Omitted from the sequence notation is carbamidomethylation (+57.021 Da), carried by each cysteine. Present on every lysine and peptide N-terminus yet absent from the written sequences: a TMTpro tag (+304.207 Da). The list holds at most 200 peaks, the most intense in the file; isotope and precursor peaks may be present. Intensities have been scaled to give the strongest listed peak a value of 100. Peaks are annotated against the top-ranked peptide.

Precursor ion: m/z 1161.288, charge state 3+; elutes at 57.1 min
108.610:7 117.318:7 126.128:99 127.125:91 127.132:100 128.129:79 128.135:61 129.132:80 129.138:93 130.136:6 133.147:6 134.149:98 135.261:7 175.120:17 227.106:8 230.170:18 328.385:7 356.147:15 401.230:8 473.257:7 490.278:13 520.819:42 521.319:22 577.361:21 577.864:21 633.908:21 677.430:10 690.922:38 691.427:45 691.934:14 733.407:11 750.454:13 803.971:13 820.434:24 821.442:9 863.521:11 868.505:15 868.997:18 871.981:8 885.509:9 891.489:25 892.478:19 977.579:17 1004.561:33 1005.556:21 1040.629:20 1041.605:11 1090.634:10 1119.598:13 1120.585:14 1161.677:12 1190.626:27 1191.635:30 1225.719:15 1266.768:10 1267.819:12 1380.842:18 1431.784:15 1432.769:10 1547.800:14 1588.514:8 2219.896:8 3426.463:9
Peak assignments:
  175.120 y(1) +R
  490.278 y(4) +PFA
  733.407 y(7) +VGS
  820.434 y(8) +S
  891.489 y(9) +A
  1004.561 y(10) +I
  1119.598 y(11) +D
  1190.626 y(12) +A
  1431.784 y(14) +QL
  1040.629 b(4)
  520.819 b(4)++
  577.361 b(5)++ +L
  633.908 b(6)++ +L
  1380.842 b(7) +N
  690.922 b(7)++
  803.971 b(9)++ +PE
  868.505 b(10)++ +E
  473.257 y(4)-NH3
  227.106 int. PE
  356.147 int. PEE
  126.128 reporter
  127.125 reporter
  127.132 reporter
  128.129 reporter
  128.135 reporter
  129.132 reporter
  129.138 reporter
  130.136 reporter
  133.147 reporter
  134.149 reporter
  521.319 b(4)++ isotope
  577.864 b(5)++ isotope
  691.427 b(7)++ isotope
  691.934 b(7)++ 2nd isotope
  821.442 y(8) isotope
  1005.556 y(10) isotope
  1191.635 y(12) isotope
Candidate peptides:
* SKTDLLNPEEAEDQLADIASVGSPFAR | high, 99%
Modified residues: only the fixed ones
Molecular formula: C139[13C]14H247N35[15N]4O52
Intensity explained: 81%
Bonds covered: 15 of 26
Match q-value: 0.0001
Protein: Voltage-dependent P/Q-type calcium channel subunit alpha-1A (Cacna1a, P97445)
Protein positions: 431-457
Neutral mass: 3480.842 Da
Order taken from the database: S1-D4, P8-E9, A11-D13, Q14-L15, V21-S23, P24-A26

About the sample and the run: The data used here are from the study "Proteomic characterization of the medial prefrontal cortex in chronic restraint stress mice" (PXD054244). Organism(s): Mus musculus. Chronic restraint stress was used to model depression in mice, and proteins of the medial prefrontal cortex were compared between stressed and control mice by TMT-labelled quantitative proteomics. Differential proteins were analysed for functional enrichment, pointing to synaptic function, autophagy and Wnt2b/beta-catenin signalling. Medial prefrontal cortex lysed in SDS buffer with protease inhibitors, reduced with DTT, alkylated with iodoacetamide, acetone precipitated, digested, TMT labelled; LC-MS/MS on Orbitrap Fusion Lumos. Recorded for this sample: material: medial prefrontal cortex. Proteolytic enzyme: trypsin. MS/MS acquired on Orbitrap Fusion Lumos.